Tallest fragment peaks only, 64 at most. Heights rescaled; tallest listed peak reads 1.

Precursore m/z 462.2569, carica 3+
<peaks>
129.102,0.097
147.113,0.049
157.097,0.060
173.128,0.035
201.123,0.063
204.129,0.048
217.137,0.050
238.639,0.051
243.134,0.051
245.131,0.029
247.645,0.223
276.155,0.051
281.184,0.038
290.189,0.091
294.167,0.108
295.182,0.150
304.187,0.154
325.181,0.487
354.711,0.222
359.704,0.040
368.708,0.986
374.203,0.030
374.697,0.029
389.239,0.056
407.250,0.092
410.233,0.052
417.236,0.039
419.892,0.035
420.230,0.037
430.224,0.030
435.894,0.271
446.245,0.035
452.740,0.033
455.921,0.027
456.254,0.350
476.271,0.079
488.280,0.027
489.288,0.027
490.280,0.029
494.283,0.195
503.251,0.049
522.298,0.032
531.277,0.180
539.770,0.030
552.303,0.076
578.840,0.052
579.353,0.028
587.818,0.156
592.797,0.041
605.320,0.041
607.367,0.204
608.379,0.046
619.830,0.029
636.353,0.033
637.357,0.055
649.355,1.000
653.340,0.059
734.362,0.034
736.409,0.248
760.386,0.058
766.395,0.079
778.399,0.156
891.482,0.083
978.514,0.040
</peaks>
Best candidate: RHLSLEPYLEK
Match confidence: firm
Theoretical neutral mass: 1383.7510 Da | Precursor mass error: -1.6 ppm | Intensity explained: 73% | Bond coverage: 9 of 10
Identified fragments:
<peaks>
129.102,0.097 [y1-H2O]
147.113,0.049 [y1]
157.097,0.060 [?]
173.128,0.035 [internal LS-CO]
201.123,0.063 [internal LS]
204.129,0.048 [b3++]
217.137,0.050 [?]
238.639,0.051 [b4-H2O++]
243.134,0.051 [internal LE]
245.131,0.029 [?]
247.645,0.223 [b4++]
276.155,0.051 [y2]
281.184,0.038 [?]
290.189,0.091 [?]
294.167,0.108 [b2]
295.182,0.150 [b5-H2O++]
304.187,0.154 [b5++]
325.181,0.487 [y5++]
354.711,0.222 [?]
359.704,0.040 [b6-H2O++]
368.708,0.986 [b6++]
374.203,0.030 [?]
374.697,0.029 [?]
389.239,0.056 [y3]
407.250,0.092 [b3]
410.233,0.052 [?]
417.236,0.039 [b7++]
419.892,0.035 [?]
420.230,0.037 [?]
430.224,0.030 [?]
435.894,0.271 [?]
446.245,0.035 [y7++]
452.740,0.033 [?]
455.921,0.027 [?]
456.254,0.350 [precursor-H2O+++]
476.271,0.079 [b4-H2O]
488.280,0.027 [?]
489.288,0.027 [?]
490.280,0.029 [?]
494.283,0.195 [b4]
503.251,0.049 [internal LEPY]
522.298,0.032 [?]
531.277,0.180 [?]
539.770,0.030 [?]
552.303,0.076 [y4]
578.840,0.052 [?]
579.353,0.028 [?]
587.818,0.156 [?]
592.797,0.041 [?]
605.320,0.041 [?]
607.367,0.204 [b5]
608.379,0.046 [?]
619.830,0.029 [b10++]
636.353,0.033 [?]
637.357,0.055 [?]
649.355,1.000 [y5]
653.340,0.059 [?]
734.362,0.034 [?]
736.409,0.248 [b6]
760.386,0.058 [y6-H2O]
766.395,0.079 [?]
778.399,0.156 [y6]
891.482,0.083 [y7]
978.514,0.040 [y8]
</peaks>

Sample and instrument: Recorded for this sample: run type: standard. The method of fragmentation was HCD. Material: synthetic peptides.